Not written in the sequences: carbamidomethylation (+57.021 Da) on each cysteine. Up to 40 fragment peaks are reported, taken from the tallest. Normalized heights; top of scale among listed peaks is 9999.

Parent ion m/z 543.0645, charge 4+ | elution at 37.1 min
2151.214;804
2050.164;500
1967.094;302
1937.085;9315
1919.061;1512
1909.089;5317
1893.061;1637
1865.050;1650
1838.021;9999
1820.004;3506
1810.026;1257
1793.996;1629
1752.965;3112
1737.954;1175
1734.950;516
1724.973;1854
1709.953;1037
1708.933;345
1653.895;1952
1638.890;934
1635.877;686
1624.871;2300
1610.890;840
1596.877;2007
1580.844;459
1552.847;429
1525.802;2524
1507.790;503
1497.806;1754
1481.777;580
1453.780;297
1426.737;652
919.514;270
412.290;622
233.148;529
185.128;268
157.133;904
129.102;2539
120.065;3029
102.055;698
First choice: ALKVSQLQERTGRTAPTVIT
Confidence in the match: high, 90%
Modified residues: none
Mass error: +0.5 ppm
Matched intensity: 57%
Organism: Homo sapiens
Measured neutral mass: 2168.229 Da
Marked peaks: 102.055 = y1-H2O, 120.065 = y1, 157.133 = a2, 185.128 = b2, 233.148 = y2, 412.290 = b4, 919.514 = b17 2+, 1653.895 = y15-NH3, 1810.026 = a17, 1820.004 = b17-H2O, 1838.021 = b17, 1909.089 = a18, 1919.061 = b18-H2O, 1937.085 = b18, 1967.094 = y18-H2O, 2050.164 = b19

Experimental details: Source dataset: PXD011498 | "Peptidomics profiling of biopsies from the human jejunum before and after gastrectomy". Biological source: Homo sapiens. Biopsies were homogenised in 6 M guanidine HCl, proteins were precipitated with 80% acetonitrile, and peptides were cleaned by HLB micro-elution SPE, then reduced and alkylated. Nano/normal-flow LC-MS/MS ran on a Q Exactive Plus with data-dependent acquisition; peptides were identified in Peaks. Sample conditions: material: jejunum biopsy tissue; extract: peptides, guanidine HCl homogenate, acetonitrile precipitation, HLB solid phase extraction, reduced and alkylated. No protease was used to prepare these peptides.